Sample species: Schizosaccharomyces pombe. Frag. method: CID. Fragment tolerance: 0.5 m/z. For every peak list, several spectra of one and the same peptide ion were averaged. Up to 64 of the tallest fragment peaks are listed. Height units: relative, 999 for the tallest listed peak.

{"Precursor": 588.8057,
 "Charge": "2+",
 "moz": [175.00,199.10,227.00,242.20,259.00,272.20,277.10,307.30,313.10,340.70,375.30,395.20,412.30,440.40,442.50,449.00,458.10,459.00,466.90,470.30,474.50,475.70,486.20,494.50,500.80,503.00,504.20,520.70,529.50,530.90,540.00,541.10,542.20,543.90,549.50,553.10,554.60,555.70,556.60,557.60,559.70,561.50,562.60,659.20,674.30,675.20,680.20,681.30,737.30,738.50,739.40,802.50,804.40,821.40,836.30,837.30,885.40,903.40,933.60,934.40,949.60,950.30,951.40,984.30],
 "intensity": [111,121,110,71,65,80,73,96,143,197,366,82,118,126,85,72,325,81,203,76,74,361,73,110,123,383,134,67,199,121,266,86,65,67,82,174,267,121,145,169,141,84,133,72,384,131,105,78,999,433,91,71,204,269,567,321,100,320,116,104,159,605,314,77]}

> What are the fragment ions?
175.00 is y1 +R; 375.30 is y3 +TV; 674.30 is y6 +NGQ; 821.40 is y7 +M[Oxidation]; 950.30 is y8 +E; 475.70 is y8(2+); 227.00 is b2 +LI; 802.50 is b7; 903.40 is b8 +T; 804.40 is y7-NH3; 885.40 is b8-H2O; 984.30 is b9-H2O; 199.10 is a2; 503.00 is b4 or y4; 675.20 is y6 M+1; 951.40 is y8 M+1

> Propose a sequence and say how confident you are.
LIEM[Oxidation]NGQTVR
How sure: 99%
Runners-up: none found